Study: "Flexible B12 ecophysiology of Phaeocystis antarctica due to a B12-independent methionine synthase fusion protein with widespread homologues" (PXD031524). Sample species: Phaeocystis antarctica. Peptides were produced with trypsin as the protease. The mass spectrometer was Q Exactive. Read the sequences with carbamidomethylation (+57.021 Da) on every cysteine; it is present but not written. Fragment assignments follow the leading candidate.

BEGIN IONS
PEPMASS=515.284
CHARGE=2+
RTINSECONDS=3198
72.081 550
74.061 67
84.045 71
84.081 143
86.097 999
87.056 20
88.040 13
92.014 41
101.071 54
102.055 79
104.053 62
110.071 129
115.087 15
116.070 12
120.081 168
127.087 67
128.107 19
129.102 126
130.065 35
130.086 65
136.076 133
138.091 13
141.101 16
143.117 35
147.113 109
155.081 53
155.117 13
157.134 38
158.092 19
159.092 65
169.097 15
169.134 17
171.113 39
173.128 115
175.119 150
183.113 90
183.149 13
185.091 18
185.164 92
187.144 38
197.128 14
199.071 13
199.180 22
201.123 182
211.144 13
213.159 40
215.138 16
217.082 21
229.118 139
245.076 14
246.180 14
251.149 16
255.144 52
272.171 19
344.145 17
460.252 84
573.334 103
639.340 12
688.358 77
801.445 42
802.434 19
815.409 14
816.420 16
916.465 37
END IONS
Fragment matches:
175.12: y1 +R
272.17: y2 +P
460.25: y4 +ST
573.33: y5 +L
688.36: y6 +D
801.45: y7 +L
916.47: y8 +D
229.12: b2 +LD
158.09: y1-NH3
255.14: y2-NH3
639.34: b6-H2O
201.12: a2
344.15: internal-DLD
74.06: imm. T
86.10: imm. L/I
88.04: imm. D
Peptide: LDLDLSTPR, very high
Share of listed intensity explained: 42%
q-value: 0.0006
Protein match: Uncharacterized protein (PANT1444_LOCUS7705, A0A7S0EEJ3)
Position in protein: 110-118
Precursor neutral mass: 1028.553 Da